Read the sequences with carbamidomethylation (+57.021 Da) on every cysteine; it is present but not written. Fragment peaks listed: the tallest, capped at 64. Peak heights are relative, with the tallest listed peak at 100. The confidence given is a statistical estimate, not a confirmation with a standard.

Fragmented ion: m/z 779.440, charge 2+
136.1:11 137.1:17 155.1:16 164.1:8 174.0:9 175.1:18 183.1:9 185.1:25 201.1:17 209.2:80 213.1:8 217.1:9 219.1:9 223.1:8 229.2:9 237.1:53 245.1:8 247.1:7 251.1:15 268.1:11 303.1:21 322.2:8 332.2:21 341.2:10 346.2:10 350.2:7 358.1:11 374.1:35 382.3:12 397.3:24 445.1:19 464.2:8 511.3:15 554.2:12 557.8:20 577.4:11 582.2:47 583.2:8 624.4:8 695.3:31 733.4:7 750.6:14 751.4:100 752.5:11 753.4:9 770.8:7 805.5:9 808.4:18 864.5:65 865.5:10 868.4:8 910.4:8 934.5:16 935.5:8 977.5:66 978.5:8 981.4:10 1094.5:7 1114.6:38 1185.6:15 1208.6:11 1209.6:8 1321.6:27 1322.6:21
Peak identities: y_1-H2O = 137.1 | y_1 = 155.1 | a_2 = 209.2 | b_2-H2O = 219.1 | b_2 = 237.1 | y_2-NH3 = 251.1 | y_2 = 268.1 | a_3 = 322.2 | b_3-H2O = 332.2 | b_3 = 350.2 | y_3 = 382.3 | b_4 = 464.2 | y_4 = 511.3 | b_5 = 577.4 | y_5 = 624.4 | y_6 = 753.4 | b_7 = 805.5 | y_7 = 868.4 | b_8 = 934.5 | b_8 iso1 = 935.5 | y_8 = 981.4 | y_9 = 1094.5 | y_10 = 1208.6 | y_10 iso1 = 1209.6 | y_11 = 1321.6 | y_11 iso1 = 1322.6
First choice: HVLNLLDEIENIK(+8.01) (99%)
Modified residues: a heavy SILAC label on K13
Chemical formula: C63[13C]6H116N16[15N]2O22
Monoisotopic mass: 1556.8654 Da
Share of listed intensity explained: 36%
Bonds covered: 11 of 12
Source protein: Exocyst complex component 4 (EXOC4, Q96A65)
Species: Homo sapiens

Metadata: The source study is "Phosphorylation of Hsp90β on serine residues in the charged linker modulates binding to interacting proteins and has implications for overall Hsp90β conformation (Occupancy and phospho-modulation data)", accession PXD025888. organism=Homo sapiens. Spectra from Orbitrap Fusion. Fragments were measured at unit resolution, so match them within 0.5 m/z.